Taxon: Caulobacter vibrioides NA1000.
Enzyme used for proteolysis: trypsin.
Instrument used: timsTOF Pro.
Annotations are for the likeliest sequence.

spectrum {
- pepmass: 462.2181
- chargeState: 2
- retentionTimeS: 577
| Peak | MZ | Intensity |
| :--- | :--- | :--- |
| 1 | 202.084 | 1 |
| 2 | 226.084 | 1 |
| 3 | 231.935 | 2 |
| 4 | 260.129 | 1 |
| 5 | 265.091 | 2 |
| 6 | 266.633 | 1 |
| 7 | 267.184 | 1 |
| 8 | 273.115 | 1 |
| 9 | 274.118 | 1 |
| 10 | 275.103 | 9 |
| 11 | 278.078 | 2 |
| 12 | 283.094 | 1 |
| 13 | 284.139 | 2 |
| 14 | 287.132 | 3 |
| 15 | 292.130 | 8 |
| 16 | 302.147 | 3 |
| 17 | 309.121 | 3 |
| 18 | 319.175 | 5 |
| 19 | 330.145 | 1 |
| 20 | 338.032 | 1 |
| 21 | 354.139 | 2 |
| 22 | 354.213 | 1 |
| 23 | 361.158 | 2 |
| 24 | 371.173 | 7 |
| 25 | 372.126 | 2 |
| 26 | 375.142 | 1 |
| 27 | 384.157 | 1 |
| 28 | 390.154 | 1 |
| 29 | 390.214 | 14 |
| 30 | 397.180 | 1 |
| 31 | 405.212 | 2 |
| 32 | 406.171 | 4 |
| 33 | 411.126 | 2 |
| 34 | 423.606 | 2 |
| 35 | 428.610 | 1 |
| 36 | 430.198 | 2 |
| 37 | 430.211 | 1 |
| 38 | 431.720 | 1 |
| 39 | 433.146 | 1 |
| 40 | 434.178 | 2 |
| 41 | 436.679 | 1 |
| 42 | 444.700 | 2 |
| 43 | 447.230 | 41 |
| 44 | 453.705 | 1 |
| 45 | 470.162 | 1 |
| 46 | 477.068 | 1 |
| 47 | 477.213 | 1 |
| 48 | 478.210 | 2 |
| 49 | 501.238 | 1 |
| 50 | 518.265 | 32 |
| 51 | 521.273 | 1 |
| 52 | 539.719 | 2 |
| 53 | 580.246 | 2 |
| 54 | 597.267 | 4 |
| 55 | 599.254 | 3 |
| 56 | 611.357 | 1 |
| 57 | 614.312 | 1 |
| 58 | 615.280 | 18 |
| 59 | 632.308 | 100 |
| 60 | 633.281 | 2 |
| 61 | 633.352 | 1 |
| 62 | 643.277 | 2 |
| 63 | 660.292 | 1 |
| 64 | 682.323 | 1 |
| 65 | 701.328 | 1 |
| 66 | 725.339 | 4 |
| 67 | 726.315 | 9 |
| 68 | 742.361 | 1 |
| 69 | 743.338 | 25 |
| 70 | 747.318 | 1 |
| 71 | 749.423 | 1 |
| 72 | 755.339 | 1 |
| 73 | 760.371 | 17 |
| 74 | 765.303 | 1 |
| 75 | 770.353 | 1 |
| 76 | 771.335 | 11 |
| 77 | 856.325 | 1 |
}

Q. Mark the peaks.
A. 319.175 [y3], 390.214 [y4], 447.230 [y5], 518.265 [y6], 632.308 [y7], 760.371 [y8], 292.130 [b2], 406.171 [b3], 477.213 [b4], 302.147 [y3-NH3], 430.198 [y5-NH3], 501.238 [y6-NH3], 614.312 [y7-H2O], 615.280 [y7-NH3], 742.361 [y8-H2O], 743.338 [y8-NH3], 274.118 [b2-H2O], 275.103 [b2-NH3], 453.705 [parent-NH3++]

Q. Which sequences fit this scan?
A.
1. YQNAGASGR 99%

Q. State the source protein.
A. Vitamin B12 receptor (CCNA_01826, A0A0H3C7I0), residues 228 to 236.